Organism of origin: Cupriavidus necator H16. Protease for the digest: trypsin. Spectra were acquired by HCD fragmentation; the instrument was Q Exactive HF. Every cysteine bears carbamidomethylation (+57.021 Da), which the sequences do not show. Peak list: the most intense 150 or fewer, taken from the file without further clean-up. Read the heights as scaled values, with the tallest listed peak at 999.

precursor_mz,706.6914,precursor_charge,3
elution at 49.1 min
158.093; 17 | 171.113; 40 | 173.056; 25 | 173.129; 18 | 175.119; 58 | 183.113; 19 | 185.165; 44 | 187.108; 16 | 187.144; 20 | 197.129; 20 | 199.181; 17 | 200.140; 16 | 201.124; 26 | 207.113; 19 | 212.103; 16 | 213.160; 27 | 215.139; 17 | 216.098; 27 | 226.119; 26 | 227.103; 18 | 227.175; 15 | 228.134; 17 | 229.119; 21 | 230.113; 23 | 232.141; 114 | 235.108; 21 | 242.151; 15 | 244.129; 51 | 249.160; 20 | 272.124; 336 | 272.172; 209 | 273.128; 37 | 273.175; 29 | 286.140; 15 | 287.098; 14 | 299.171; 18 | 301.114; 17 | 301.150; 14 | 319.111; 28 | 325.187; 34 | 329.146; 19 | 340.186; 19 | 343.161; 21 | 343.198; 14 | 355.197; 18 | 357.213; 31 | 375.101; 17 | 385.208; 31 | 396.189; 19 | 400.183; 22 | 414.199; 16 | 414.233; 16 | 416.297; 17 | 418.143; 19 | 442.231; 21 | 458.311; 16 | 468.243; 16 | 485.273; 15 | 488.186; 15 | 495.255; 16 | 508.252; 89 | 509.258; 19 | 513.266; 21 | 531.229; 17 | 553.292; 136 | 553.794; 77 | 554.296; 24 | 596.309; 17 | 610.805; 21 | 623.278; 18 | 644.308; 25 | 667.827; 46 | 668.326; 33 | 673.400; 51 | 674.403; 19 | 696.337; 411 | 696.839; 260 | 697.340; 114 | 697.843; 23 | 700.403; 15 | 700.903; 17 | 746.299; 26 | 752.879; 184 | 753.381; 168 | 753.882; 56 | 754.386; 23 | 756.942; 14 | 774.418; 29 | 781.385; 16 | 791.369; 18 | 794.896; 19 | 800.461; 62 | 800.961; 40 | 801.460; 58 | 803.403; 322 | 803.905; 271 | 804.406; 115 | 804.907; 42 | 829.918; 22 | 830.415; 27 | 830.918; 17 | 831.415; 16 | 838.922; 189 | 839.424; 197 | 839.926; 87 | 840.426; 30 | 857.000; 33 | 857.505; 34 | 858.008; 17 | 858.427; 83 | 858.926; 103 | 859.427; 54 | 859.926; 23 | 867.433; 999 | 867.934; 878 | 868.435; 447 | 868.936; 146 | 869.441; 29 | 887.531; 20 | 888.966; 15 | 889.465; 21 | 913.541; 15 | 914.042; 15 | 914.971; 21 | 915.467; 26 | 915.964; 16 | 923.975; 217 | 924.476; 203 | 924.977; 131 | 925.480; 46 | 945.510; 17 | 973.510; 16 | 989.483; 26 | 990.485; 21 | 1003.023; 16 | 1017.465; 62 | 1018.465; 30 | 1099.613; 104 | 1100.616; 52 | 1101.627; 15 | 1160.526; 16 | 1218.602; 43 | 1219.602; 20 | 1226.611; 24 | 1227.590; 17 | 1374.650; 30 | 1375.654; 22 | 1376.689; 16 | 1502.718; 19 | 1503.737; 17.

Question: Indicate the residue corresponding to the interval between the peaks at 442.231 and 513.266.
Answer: Taking the difference yields 71.035, in agreement with alanine (A), residue mass 71.037.

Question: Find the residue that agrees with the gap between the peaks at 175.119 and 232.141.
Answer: For a gap of 57.022, the match is glycine (G), with residue mass 57.021.

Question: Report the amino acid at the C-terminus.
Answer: Arginine, symbol R.

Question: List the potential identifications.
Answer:
1) GDVLGATLGNDVNLRDFEGR, 99%

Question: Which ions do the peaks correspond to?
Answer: 158.093 [y1-NH3], 171.113 [int(LG)], 173.056 [b2], 175.119 [y1], 185.165 [int(VL-CO)], 187.144 [int(TL-CO)], 197.129 [int(TL-H2O)], 200.140 [int(NL-CO)], 212.103 [int(GAT-H2O)], 213.160 [int(VL)], 215.139 [int(TL)], 228.134 [int(NL)], 230.113 [int(GAT)], 232.141 [y2], 242.151 [int(LGA)], 244.129 [a3], 272.124 [b3], 273.128 [b3 isotope], 287.098 [int(GND)], 329.146 [int(NDV)], 343.198 [int(LGAT)], 357.213 [a4], 385.208 [b4], 400.183 [int(LGND)], 414.233 [a5], 442.231 [b5], 485.273 [a6], 495.255 [b6-H2O], 508.252 [y4], 509.258 [y4 isotope], 513.266 [b6], 553.292 [y9 2+], 553.794 [y9 2+ isotope], 554.296 [y9 2+ 2nd isotope], 596.309 [b7-H2O], 610.805 [y10 2+], 623.278 [y5], 667.827 [y11 2+], 668.326 [y11 2+ isotope], 696.337 [y12 2+], 696.839 [y12 2+ isotope], 697.340 [y12 2+ 2nd isotope], 697.843 [y12 2+ 3rd isotope], 752.879 [y13 2+], 753.381 [y13 2+ isotope], 753.882 [y13 2+ 2nd isotope], 754.386 [y13 2+ 3rd isotope], 794.896 [y14-NH3 2+], 803.403 [y14 2+], 803.905 [y14 2+ isotope], 804.406 [y14 2+ 2nd isotope], 804.907 [y14 2+ 3rd isotope], 829.918 [y15-H2O 2+], 830.415 [y15-NH3 2+], 830.918 [y15-NH3 2+ isotope], 831.415 [y15-NH3 2+ 2nd isotope], 838.922 [y15 2+], 839.424 [y15 2+ isotope], 839.926 [y15 2+ 2nd isotope], 840.426 [y15 2+ 3rd isotope], 858.427 [y16-H2O 2+], 858.926 [y16-NH3 2+], 859.427 [y16-NH3 2+ isotope], 859.926 [y16-NH3 2+ 2nd isotope], 867.433 [y16 2+], 867.934 [y16 2+ isotope], 868.435 [y16 2+ 2nd isotope], 868.936 [y16 2+ 3rd isotope], 914.971 [y17-H2O 2+], 915.467 [y17-H2O 2+ isotope], 915.964 [y17-H2O 2+ 2nd isotope], 923.975 [y17 2+], 924.476 [y17 2+ isotope], 924.977 [y17 2+ 2nd isotope], 925.480 [y17 2+ 3rd isotope], 973.510 [y18 2+], 989.483 [y8-NH3], 990.485 [y8-NH3 isotope], 1226.611 [b13], 1374.650 [y12-NH3], 1375.654 [y12-NH3 isotope]

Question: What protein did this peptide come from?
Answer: Fumarylacetoacetate hydrolase (H16_B0324, Q0K4F0), residues 228 to 247.

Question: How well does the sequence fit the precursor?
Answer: The calculated value is m/z 706.6907, and the resulting error is +1.0 ppm.